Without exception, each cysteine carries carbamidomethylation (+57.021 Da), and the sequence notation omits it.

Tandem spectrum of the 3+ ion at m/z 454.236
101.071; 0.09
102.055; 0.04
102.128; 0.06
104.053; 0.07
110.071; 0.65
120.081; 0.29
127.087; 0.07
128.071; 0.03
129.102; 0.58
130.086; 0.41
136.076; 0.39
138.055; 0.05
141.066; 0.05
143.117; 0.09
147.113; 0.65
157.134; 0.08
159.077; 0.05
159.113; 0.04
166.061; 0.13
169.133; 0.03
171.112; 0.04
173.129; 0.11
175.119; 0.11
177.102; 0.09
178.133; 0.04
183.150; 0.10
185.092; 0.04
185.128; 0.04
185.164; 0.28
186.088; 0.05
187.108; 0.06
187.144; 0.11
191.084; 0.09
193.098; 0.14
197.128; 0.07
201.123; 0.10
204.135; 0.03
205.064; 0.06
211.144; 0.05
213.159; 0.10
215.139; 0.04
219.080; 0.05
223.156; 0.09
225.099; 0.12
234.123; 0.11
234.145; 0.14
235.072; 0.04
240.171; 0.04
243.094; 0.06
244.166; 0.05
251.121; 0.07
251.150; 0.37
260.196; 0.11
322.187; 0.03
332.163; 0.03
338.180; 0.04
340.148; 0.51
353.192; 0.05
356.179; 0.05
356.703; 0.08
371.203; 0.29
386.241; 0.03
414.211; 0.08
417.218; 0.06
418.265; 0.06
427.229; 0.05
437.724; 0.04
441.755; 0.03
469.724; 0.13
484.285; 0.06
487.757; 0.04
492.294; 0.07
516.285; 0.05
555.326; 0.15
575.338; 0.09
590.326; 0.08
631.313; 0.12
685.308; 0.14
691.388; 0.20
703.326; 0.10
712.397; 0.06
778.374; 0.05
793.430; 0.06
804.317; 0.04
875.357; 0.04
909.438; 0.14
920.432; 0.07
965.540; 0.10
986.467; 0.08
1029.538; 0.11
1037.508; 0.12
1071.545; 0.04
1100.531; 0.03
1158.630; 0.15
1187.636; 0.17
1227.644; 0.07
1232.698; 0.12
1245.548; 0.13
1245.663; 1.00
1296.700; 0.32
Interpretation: M[+15.9949]AIM[+15.9949]GIHSEVLK
Conf.: 0.99
Modified residues: oxidation on M1 and oxidation on M4
Calculated monoisotopic mass: 1359.6890 Da
Share of listed intensity explained: 26%
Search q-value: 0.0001
Species: Danio rerio
Stretches of unproven order: M1-A2, G5-I6, S8-V10
Interpreted peaks: imm E 102.055, imm M 104.053, imm H 110.071, y1-H2O 129.102, y1-NH3 130.086, y1 147.113, a2 191.084, b2 219.080, y2 260.196, b3 332.163, y6(2+) 356.703, y8(2+) 441.755, y5 575.338, y6 712.397, y9-CH4SO 965.540, y9 1029.538, b10-CH4SO 1037.508

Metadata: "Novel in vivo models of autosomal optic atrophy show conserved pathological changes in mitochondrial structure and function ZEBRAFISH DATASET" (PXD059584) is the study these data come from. organism=Danio rerio. Conditions of this sample: material: larval heads. The protein sample was treated with trypsin for digestion. Spectra from Q Exactive. Peaks come from MaxQuant's processed lists, in which most multiply charged fragments are given as 1+.